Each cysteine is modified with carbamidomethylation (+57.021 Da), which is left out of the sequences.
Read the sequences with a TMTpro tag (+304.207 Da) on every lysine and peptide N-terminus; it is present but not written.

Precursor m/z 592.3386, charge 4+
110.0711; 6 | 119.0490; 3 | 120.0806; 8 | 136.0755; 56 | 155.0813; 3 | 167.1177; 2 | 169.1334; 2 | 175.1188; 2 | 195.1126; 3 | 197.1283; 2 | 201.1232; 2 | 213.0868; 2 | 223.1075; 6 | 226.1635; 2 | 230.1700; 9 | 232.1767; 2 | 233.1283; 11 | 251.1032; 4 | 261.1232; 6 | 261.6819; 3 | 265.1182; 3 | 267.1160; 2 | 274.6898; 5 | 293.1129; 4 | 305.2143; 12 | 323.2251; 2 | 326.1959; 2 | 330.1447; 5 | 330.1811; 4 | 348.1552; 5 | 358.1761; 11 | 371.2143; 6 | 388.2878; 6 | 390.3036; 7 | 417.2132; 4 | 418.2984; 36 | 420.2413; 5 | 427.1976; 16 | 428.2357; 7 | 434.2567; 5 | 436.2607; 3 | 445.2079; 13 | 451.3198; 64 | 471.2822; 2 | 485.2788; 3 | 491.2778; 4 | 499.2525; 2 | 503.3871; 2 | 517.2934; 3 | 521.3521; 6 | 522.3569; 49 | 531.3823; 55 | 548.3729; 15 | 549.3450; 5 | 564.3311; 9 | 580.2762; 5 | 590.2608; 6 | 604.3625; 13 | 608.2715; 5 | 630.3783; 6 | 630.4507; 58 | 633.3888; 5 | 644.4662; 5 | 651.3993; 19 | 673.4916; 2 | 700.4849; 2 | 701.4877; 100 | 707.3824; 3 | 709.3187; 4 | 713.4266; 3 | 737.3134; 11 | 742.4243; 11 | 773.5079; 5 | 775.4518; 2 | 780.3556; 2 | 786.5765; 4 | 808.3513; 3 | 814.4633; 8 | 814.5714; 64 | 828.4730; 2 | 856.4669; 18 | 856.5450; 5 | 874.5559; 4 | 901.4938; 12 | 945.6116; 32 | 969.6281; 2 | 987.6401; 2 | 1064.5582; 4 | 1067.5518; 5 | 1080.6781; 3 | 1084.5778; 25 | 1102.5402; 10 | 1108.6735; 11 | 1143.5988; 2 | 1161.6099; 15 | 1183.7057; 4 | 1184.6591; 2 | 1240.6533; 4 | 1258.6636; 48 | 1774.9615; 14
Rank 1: LIVALMYPPYSYEAK
P(correct): 99%
Chemical formula: C101[13C]14H178N18[15N]4O28S
Cleavages seen: 14 of 14
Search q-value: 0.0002
Protein's organism: Mus musculus
Residues the ladder does not order: none
Labelled peaks: Y immonium = 136.0755 | int. PP-CO = 167.1177 | int. PP = 195.1126 | int. YS-CO = 223.1075 | y1²⁺ = 226.1635 | int. YP-CO = 233.1283 | int. YS = 251.1032 | int. YP = 261.1232 | y2²⁺ = 261.6819 | int. YE-CO = 265.1182 | int. YE = 293.1129 | cleaved tag = 305.2143 | int. PYS-H2O = 330.1447 | int. PYS = 348.1552 | int. YPP = 358.1761 | a1 = 390.3036 | b1 = 418.2984 | int. PPYS = 445.2079 | y1 = 451.3198 | a2 = 503.3871 | y2 = 522.3569 | b2 = 531.3823 | int. PPYSY = 608.2715 | b3 = 630.4507 | y3-H2O = 633.3888 | y3 = 651.3993 | a4 = 673.4916 | b4 = 701.4877 | int. PPYSYE = 737.3134 | a5 = 786.5765 | y4 = 814.4633 | b5 = 814.5714 | y5 = 901.4938 | b6 = 945.6116 | y6 = 1064.5582 | a7 = 1080.6781 | b7 = 1108.6735 | y7-H2O = 1143.5988 | y7 = 1161.6099 | y8-H2O = 1240.6533 | y8 = 1258.6636

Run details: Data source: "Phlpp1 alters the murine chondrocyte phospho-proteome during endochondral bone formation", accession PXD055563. Origin (species): Mus musculus. Proteins were cut into peptides with trypsin. Note that the instrument was Orbitrap Fusion Lumos.